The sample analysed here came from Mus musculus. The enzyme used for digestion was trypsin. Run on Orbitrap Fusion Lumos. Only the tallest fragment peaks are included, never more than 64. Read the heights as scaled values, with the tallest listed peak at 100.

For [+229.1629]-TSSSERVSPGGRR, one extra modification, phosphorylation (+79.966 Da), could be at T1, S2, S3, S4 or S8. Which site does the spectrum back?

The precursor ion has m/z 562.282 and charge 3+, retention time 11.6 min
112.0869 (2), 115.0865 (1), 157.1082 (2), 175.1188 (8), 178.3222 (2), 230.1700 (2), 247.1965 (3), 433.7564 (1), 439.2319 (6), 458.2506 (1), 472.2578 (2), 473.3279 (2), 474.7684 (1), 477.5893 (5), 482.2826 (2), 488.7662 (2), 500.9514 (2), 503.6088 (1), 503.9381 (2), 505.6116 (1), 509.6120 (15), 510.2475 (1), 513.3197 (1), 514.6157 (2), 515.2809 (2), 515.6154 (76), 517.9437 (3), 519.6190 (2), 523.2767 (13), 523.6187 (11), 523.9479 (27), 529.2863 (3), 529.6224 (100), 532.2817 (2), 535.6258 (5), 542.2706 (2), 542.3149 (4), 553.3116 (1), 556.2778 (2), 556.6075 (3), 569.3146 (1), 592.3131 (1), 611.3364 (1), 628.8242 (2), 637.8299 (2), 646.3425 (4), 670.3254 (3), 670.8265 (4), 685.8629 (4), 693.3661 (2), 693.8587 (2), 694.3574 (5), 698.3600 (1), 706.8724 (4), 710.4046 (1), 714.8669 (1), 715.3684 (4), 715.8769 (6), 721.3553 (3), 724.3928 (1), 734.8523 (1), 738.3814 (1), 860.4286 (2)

Looking at b6++ at 439.2319, b7++ at 488.7662 and b5 at 721.3553, the match is with S8, not with S4. There is a fit between b6++ at 439.2319, b7++ at 488.7662 and b5 at 721.3553 and S8, and none between b6++ at 439.2319, b7++ at 488.7662 and b5 at 721.3553 and S3. Modification at S8 explains b6++ at 439.2319, b7++ at 488.7662 and b5 at 721.3553; modification at S2 does not. Answer: S8 ([+229.1629]-TSSSERVS[+79.9663]PGGRR).

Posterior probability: 99%
Ions assigned: 175.1188 is y1 | 542.3149 is y5 | 592.3131 is b4 | 721.3553 is b5 | 439.2319 is b6++ | 488.7662 is b7++ | 157.1082 is y1-H2O | 611.3364 is y6-H3PO4 | 710.4046 is y7-H3PO4 | 433.7564 is y8-H3PO4++ | 860.4286 is b6-NH3 | 523.2767 is b8-H3PO4++ | 628.8242 is b11-H3PO4++ | 706.8724 is b12-H3PO4++ | 529.6224 is p-H3PO4+++ | 556.2778 is p-H2O+++ | 556.6075 is p-NH3+++ | 112.0869 is imm. R-NH3 | 230.1700 is whole tag